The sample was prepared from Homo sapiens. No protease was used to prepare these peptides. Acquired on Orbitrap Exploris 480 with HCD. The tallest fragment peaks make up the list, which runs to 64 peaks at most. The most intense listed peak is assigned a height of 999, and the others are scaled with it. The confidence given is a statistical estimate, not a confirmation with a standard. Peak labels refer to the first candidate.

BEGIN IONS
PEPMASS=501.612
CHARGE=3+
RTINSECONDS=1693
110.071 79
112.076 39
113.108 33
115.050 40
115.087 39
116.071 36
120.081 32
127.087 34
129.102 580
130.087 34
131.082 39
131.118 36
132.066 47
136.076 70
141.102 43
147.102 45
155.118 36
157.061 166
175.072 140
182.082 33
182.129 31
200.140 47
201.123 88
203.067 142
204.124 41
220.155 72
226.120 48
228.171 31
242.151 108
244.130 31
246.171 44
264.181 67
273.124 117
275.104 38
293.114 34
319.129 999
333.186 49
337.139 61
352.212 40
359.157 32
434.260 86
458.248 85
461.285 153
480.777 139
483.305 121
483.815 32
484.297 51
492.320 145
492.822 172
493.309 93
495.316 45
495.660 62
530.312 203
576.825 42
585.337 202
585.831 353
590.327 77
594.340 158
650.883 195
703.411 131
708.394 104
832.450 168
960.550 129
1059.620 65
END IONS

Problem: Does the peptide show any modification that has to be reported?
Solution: No modification to report.

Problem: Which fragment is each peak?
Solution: y3 +RAS at 333.186, y4 +K at 461.285, y5 +E at 590.327, y6 +L at 703.411, y6++ at 352.212, y7 +E at 832.450, y8 +K at 960.550, y8++ at 480.777, y9 +V at 1059.620, y9++ at 530.312, y10++ +Q at 594.340, y11++ +I at 650.883, y11+++ at 434.260, y12++ +D at 708.394, b2 +SD at 203.067, b10++ at 585.831, y10-H2O++ at 585.337, b10-H2O++ at 576.825, a2 at 175.072

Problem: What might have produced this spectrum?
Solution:
  SDIQVKELEKRAS (99%)